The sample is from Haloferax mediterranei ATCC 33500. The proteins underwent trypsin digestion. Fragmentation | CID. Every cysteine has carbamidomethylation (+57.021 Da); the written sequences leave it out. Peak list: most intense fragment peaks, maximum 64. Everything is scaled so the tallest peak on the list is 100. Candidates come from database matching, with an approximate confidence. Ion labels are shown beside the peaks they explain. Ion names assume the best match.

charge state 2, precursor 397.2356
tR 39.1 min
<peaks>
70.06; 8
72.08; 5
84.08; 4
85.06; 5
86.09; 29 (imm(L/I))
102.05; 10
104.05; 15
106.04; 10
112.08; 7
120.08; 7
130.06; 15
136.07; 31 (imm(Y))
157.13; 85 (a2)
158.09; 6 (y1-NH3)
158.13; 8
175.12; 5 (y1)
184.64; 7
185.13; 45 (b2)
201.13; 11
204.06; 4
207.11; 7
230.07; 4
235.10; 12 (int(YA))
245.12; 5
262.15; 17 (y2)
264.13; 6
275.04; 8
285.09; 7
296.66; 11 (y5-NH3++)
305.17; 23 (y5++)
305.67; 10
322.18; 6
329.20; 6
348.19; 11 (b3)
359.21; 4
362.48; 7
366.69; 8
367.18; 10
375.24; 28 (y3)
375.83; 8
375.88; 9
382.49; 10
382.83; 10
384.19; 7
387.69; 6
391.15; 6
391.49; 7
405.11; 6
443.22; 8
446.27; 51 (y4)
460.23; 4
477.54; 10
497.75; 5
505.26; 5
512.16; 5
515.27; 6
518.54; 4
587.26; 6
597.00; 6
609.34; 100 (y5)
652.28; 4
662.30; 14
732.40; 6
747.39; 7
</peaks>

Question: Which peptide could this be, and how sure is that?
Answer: ALYALSR (secure)

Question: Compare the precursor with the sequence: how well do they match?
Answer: We calculate m/z 397.2320, so the error is +9.1 ppm.

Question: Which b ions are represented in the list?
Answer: b2 and b3.